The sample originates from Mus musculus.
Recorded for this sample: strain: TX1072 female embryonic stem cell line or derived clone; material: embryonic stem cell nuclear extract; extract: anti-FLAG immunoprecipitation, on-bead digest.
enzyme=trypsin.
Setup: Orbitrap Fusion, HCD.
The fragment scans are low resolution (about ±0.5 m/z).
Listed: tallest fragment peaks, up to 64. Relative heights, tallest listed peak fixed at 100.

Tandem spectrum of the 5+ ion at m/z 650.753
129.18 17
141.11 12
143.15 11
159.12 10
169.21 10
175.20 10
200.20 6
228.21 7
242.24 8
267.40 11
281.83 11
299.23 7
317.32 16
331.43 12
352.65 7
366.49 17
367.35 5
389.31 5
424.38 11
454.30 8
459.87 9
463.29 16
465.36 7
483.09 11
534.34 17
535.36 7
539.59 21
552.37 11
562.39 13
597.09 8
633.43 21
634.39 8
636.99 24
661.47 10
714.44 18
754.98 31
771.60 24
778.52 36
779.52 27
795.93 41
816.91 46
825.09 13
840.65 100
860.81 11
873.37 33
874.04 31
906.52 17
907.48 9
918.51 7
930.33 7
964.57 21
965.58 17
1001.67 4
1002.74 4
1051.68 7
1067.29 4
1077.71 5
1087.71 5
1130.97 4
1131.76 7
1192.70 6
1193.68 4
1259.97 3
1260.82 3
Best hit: APVEHVVADAGAFLRDAPLQDIGKNIYTIR [very strong]
Protein match: RNA-binding protein NOB1 (Nob1, Q8BW10)
Residues: 2-31
Residues whose order the peaks leave open: A1-P2, V3-H5, A10-A12, F13-D16, P18-Q20, K24-I26, T28-I29
Explained peaks:
y22+++: 816.91
y21+++: 778.52
y24+++: 873.37
y9++: 539.59
b6: 633.43
y8: 964.57
b7-H2O: 714.44
b5: 534.34
y25+++: 906.52
b6++: 317.32
b16++: 825.09
a2: 141.11
y8++: 483.09
y4: 552.37
b17++: 860.81
b2: 169.21
y1: 175.20
b9++: 459.87
y7++: 454.30
y10++: 597.09
b6 13C: 634.39
b9: 918.51
y10: 1192.70
y3: 389.31
y9: 1077.71
y18++: 1067.29
y10 13C: 1193.68
y23++: 1259.97